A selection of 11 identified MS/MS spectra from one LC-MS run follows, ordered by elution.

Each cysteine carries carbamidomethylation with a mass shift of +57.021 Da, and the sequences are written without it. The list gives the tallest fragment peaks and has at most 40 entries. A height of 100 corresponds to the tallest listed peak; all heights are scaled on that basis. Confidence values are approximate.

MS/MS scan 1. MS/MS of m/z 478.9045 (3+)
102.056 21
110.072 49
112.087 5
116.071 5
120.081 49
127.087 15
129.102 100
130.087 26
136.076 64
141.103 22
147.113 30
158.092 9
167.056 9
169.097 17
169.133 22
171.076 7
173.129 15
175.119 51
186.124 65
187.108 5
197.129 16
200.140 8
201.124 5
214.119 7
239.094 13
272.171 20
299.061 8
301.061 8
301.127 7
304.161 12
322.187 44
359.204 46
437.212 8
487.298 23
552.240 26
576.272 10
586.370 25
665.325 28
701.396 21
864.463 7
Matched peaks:
175.119  y1
359.204  y3
487.298  y4
586.370  y5
701.396  y6
864.463  y7
214.119  b2
158.092  y1-NH3
186.124  a2
112.087  imm. R-NH3
136.076  imm. Y
Suggested sequence: NVANGDYDVKPSR (very high)
Formula: C60H95N19O22
Error: +1.2 ppm
Intensity explained: 35%
Bonds covered: 7 of 12
Neutral mass: 1433.692 Da
Order not shown by the fragments: N1-V2, A3-D6, P11-S12

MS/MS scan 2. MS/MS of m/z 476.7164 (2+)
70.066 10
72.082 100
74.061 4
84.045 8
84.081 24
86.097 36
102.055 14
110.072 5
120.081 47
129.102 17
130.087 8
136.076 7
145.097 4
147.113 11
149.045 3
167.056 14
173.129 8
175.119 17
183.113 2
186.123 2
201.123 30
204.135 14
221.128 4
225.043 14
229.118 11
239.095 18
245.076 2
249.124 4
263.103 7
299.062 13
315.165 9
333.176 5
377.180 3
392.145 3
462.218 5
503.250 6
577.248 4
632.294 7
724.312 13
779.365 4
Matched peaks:
147.113  y1
204.135  y2
333.176  y3
462.218  y4
577.248  y5
724.312  y6
229.118  b2
129.102  y1-H2O
130.087  y1-NH3
186.123  y2-H2O
315.165  y3-H2O
201.123  a2
245.076  internal DE
263.103  internal FD
392.145  internal EFD
72.082  imm. V
84.045  imm. E-H2O
84.081  imm. K-NH3
102.055  imm. E
120.081  imm. F
Suggested sequence: VEFDEEGK (very high)
Formula: C41H61N9O17
Error: -0.3 ppm
Intensity explained: 64%
Bonds covered: 6 of 7
Neutral mass: 951.418 Da
Order not shown by the fragments: V1-E2

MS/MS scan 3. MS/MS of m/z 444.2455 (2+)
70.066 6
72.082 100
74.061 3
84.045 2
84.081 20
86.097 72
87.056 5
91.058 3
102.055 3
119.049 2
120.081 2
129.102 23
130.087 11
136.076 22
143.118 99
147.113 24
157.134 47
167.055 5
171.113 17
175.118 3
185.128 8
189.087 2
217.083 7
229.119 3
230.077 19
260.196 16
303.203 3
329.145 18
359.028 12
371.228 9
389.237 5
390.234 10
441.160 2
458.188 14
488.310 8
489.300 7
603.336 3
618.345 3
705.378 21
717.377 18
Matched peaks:
147.113  y1
260.196  y2
389.237  y3
488.310  y4
603.336  y5
717.377  y6
171.113  b2
129.102  y1-H2O
130.087  y1-NH3
371.228  y3-H2O
143.118  a2
229.119  internal VE
230.077  internal ND
329.145  internal VND
458.188  internal NDVE
72.082  imm. V
84.045  imm. E-H2O
84.081  imm. K-NH3
86.097  imm. L/I
87.056  imm. N
102.055  imm. E
Suggested sequence: AVNDVEIK (very high)
Formula: C38H66N10O14
Error: +0.5 ppm
Intensity explained: 75%
Bonds covered: 6 of 7
Neutral mass: 886.476 Da
Order not shown by the fragments: A1-V2

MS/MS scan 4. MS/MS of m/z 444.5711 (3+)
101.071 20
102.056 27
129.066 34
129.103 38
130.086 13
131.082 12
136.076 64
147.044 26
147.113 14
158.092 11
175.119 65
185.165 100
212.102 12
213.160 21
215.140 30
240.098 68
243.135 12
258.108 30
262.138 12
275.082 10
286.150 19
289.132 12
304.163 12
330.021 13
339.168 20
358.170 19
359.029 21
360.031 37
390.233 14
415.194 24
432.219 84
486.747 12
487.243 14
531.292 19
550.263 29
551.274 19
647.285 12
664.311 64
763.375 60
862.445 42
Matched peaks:
147.113  y1
262.138  y2
390.233  y3
550.263  y4
664.311  y5
763.375  y6
862.445  y7
213.160  b2
129.103  y1-H2O
130.086  y1-NH3
647.285  y5-NH3
486.747  y8-H2O 2+
487.243  y8-NH3 2+
551.274  y9-H2O 2+
185.165  a2
101.071  imm. Q
102.056  imm. E
Suggested sequence: VLEQVVNCKDK (very high)
Formula: C56H98N16O19S
Error: -0.0 ppm
Intensity explained: 44%
Bonds covered: 8 of 10
Neutral mass: 1330.691 Da
Order not shown by the fragments: V1-L2, E3-Q4

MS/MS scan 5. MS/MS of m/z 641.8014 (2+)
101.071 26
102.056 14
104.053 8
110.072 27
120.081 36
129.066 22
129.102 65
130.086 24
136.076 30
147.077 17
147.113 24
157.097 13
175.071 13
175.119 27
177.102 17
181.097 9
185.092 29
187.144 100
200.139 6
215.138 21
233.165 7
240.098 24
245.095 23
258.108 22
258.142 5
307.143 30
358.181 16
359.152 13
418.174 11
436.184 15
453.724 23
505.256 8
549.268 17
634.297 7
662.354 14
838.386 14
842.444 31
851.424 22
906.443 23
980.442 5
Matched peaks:
147.113  y1
307.143  y2
436.184  y3
549.268  y4
662.354  y5
906.443  y7
453.724  y7 2+
175.071  b2
129.102  y1-H2O
130.086  y1-NH3
418.174  y3-H2O
842.444  y7-CH4SO
258.108  b3-H2O
359.152  b4-H2O
147.077  a2
358.181  internal PM[Oxidation]L
102.056  imm. E
104.053  imm. M
Suggested sequence: SSTTPM[Oxidation]LIECK (high)
Formula: C52H91N13O20S2
Error: -4.9 ppm
Intensity explained: 44%
Bonds covered: 7 of 10
Neutral mass: 1281.588 Da
Order not shown by the fragments: P5-M6

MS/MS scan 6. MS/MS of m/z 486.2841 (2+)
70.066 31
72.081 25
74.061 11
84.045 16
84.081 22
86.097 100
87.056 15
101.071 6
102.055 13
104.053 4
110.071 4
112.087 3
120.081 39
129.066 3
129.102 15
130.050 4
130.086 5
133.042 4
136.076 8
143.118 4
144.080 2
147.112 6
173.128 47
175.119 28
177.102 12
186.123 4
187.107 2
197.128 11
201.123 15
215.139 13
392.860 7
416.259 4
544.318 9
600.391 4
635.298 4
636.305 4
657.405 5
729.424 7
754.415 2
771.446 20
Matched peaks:
175.119  y1
416.259  y3
544.318  y4
657.405  y5
771.446  y6
201.123  b2
754.415  y6-NH3
173.128  a2
84.045  imm. Q-NH3
86.097  imm. L/I
87.056  imm. N
101.071  imm. Q
112.087  imm. R-NH3
Suggested sequence: SLNLQLQR (very high)
Formula: C41H74N14O13
Error: -2.4 ppm
Intensity explained: 50%
Bonds covered: 5 of 7
Neutral mass: 970.554 Da
Order not shown by the fragments: S1-L2, L6-Q7

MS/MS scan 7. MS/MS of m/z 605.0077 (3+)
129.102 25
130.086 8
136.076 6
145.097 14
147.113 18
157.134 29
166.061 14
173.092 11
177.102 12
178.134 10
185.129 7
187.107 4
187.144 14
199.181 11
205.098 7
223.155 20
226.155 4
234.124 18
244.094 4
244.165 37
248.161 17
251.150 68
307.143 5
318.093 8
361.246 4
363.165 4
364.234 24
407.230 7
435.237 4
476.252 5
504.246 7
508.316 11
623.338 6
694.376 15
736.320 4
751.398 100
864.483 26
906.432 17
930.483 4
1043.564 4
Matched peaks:
147.113  y1
244.165  y2
407.230  y3
251.150  b2
364.234  b3
129.102  y1-H2O
130.086  y1-NH3
226.155  y2-H2O
223.155  a2
136.076  imm. Y
Suggested sequence: LHLIADTVGHVHLYPK (high)
Formula: C85H133N23O21
Error: -1.9 ppm
Intensity explained: 35%
Bonds covered: 5 of 15
Neutral mass: 1812.001 Da
Order not shown by the fragments: L1-H2, I4-L13

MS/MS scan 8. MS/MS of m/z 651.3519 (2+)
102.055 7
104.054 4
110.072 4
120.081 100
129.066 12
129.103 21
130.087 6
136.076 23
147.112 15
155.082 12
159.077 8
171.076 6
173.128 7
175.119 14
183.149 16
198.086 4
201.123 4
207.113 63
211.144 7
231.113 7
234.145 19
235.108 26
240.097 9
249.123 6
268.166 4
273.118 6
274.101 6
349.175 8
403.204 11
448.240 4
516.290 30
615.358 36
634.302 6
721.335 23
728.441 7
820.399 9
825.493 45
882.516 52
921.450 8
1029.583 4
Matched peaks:
175.119  y1
403.204  y3
516.290  y4
615.358  y5
728.441  y6
825.493  y7
882.516  y8
1029.583  y9
159.077  b2
273.118  b4
198.086  b3-H2O
155.082  internal GP
183.149  internal PI-CO
211.144  internal PI
268.166  internal GPI
120.081  imm. F
Suggested sequence: ASGGFGPIVINNR (very high)
Formula: C57H92N18O17
Error: +0.4 ppm
Intensity explained: 54%
Bonds covered: 9 of 12
Neutral mass: 1300.689 Da
Order not shown by the fragments: A1-S2
Another precursor seems to contribute: SFFTVSGEVDSK [z=2] - y1 147.112, y2 234.145, b2 235.108, y3 349.175, y4 448.240, y6 634.302, y7 721.335, y8 820.399, y9 921.450

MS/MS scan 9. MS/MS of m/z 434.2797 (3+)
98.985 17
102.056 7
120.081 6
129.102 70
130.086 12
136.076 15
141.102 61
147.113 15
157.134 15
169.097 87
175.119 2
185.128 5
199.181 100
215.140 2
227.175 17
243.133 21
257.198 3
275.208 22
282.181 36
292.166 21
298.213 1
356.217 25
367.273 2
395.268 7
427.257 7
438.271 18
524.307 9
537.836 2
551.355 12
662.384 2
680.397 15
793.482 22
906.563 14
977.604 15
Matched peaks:
147.113  y1
275.208  y2
438.271  y3
551.355  y4
680.397  y5
793.482  y6
906.563  y7
977.604  y8
537.836  y9 2+
227.175  b2
395.268  b4
129.102  y1-H2O
130.086  y1-NH3
257.198  y2-H2O
662.384  y5-H2O
199.181  a2
367.273  a4
141.102  internal PA-CO
157.134  internal AI-CO
169.097  internal PA
185.128  internal AI
215.140  internal LE-CO
243.133  internal LE
282.181  internal IPA
292.166  internal YK
298.213  internal AIL
356.217  internal ILE
427.257  internal AILE
524.307  internal PAILE
102.056  imm. E
136.076  imm. Y
Suggested sequence: LIPAILELYKK (very high)
Formula: C64H109N13O15
Error: +0.5 ppm
Intensity explained: 96%
Bonds covered: 9 of 10
Neutral mass: 1299.817 Da
Order not shown by the fragments: none

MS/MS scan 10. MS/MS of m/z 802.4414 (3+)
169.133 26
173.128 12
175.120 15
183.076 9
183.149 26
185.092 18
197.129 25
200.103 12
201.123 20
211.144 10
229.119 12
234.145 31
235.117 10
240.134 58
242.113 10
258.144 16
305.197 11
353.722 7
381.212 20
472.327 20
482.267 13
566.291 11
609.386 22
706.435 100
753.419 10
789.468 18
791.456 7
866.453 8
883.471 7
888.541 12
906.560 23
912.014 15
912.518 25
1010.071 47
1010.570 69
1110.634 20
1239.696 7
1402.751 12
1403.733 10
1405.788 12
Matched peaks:
234.145  y2
381.212  y3
482.267  y4
753.419  y7
912.014  y16 2+
1010.071  y18 2+
258.144  b3
240.134  b3-H2O
912.518  y16 2+ M+1
1010.570  y18 2+ M+1
Suggested sequence: ASVEPVLEQYRPAIVASLTFSK (high)
Formula: C110H177N27O33
Error: +0.9 ppm
Intensity explained: 37%
Bonds covered: 7 of 21
Neutral mass: 2404.302 Da
Order not shown by the fragments: A1-V3, P5-V6, L7-V15, A16-L18, S21-K22

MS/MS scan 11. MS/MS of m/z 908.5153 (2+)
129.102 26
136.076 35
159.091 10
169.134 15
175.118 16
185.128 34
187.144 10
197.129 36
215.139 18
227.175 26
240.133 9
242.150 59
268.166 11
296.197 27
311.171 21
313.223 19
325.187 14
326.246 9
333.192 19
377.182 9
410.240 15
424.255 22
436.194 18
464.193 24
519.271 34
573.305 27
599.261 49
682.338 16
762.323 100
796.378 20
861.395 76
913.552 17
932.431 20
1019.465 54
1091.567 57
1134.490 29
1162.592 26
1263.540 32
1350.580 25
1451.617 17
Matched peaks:
333.192  y2
519.271  y3
682.338  y4
796.378  y5
1091.567  y8
185.128  b2
242.150  b3
129.102  y1-H2O
424.255  b5-H2O
268.166  internal VAP
296.197  internal PVV
377.182  internal VNY
410.240  internal PVVN
464.193  internal NYW
573.305  internal PVVNY
136.076  imm. Y
159.091  imm. W
Suggested sequence: LAGVTLVAPVVNYWWK (very high)
Formula: C90H134N20O20
Error: +4.2 ppm
Intensity explained: 40%
Bonds covered: 7 of 15
Neutral mass: 1815.016 Da
Order not shown by the fragments: L1-A2, V4-A8, P9-V11, W15-K16

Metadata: Sample origin: Arabidopsis thaliana. Sample conditions: strain: Col-0; material: roots; treatment: naphthyl acetic acid; dose: 5 µM; time: 3 days after treatment (17 days growth); medium: 0.3x Murashige and Skoog, 1% sucrose, liquid; extract: anti-GFP co-immunoprecipitation of crosslinked microsomes. Digested with trypsin. Acquisition was done on Q Exactive.